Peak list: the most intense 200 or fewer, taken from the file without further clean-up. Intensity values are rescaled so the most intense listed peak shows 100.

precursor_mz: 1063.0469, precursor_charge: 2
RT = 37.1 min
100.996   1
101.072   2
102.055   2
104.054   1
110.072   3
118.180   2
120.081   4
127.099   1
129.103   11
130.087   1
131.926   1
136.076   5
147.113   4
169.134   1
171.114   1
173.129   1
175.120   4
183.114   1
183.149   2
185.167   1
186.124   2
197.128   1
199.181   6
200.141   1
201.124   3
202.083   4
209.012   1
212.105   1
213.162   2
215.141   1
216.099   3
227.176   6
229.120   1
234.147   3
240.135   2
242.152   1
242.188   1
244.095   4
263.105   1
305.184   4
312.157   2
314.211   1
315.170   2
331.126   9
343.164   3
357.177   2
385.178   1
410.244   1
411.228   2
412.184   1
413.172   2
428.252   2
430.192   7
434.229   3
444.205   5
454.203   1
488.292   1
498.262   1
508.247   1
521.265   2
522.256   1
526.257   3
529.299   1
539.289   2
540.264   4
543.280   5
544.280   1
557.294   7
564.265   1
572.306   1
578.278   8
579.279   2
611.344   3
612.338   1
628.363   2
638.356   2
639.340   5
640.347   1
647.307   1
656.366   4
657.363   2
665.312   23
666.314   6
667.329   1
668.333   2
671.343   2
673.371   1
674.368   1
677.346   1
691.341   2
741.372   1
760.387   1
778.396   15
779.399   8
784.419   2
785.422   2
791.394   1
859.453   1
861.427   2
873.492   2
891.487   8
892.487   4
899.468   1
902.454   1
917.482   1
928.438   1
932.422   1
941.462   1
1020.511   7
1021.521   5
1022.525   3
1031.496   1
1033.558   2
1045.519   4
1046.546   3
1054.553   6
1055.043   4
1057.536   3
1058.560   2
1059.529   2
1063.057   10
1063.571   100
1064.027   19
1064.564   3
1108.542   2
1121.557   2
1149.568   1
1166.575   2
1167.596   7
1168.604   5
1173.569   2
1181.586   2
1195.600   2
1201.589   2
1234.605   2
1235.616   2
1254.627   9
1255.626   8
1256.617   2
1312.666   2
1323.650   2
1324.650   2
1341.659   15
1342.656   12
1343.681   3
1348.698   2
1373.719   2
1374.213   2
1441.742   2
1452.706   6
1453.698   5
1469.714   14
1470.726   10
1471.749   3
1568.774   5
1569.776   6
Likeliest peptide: LLSNEVQSSFEIISGSEASK
Probability: 99%
Close rivals: nothing close
Calculated monoisotopic mass: 2124.0586 Da
Precursor error: +9.7 ppm
Explained intensity: 53%
Backbone bonds with an ion: 18 of 19
Source protein: Methyl-accepting chemotaxis protein (MMP0487, Q6LZY6)
Order taken from the database: none
Labelled peaks: {"665.31": "y(7)", "1341.66": "y(13)", "778.40": "y(8)", "1469.71": "y(14)", "1342.66": "y(13) isotope", "129.10": "y(1)-18", "1470.73": "y(14) isotope", "1254.63": "y(12)", "331.13": "internal-SNE", "779.40": "y(8) isotope", "578.28": "y(6)", "891.49": "y(9)", "1255.63": "y(12) isotope", "557.29": "b(5)", "1020.51": "y(10)", "1167.60": "y(11)", "199.18": "a(2)", "666.31": "y(7) isotope", "1452.71": "y(14)-17", "1569.78": "y(15) isotope", "227.18": "b(2)", "1021.52": "y(10) isotope", "1453.70": "y(14)-17 isotope", "639.34": "b(6)-17", "1168.60": "y(11) isotope", "1568.77": "y(15)", "540.26": "b(5)-17", "147.11": "y(1)", "244.10": "internal-NE", "120.08": "F immonium", "202.08": "internal-SN", "656.37": "b(6)", "305.18": "y(3)", "892.49": "y(9) isotope", "201.12": "internal-LS", "343.16": "internal-NEV", "1022.53": "y(10) 2nd isotope", "434.23": "y(4)", "216.10": "internal-QS", "234.15": "y(2)", "1234.61": "b(11)", "521.27": "y(5)", "428.25": "b(4)", "784.42": "b(7)", "1323.65": "y(13)-18", "315.17": "internal-LSN", "671.34": "y(13)^2", "1235.62": "b(11) isotope", "101.07": "Q immonium", "579.28": "y(6) isotope", "357.18": "internal-EVQ", "1324.65": "y(13)-18 isotope", "638.36": "b(6)-18", "411.23": "b(4)-17", "785.42": "b(7) isotope", "539.29": "b(5)-18", "102.06": "E immonium", "1149.57": "y(11)-18", "229.12": "internal-EV", "410.24": "b(4)-18", "941.46": "b(9)-17", "173.13": "internal-LS-28", "640.35": "b(6)-17 isotope", "130.09": "y(1)-17", "760.39": "y(8)-18", "314.21": "b(3)", "647.31": "y(7)-18", "183.11": "internal-LS-18", "529.30": "a(5)"}

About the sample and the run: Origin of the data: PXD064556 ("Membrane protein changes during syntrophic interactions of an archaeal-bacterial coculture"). Species in the dataset: Nitratidesulfovibrio vulgaris str. Hildenborough and Methanococcus maripaludis S2. Sample conditions: treatment: monoculture; material: whole cells; medium: CCMA medium, anaerobic, 37 °C; time: stationary phase. The proteins were cleaved with trypsin. The instrument was Orbitrap Exploris 480, and the fragmentation method was HCD.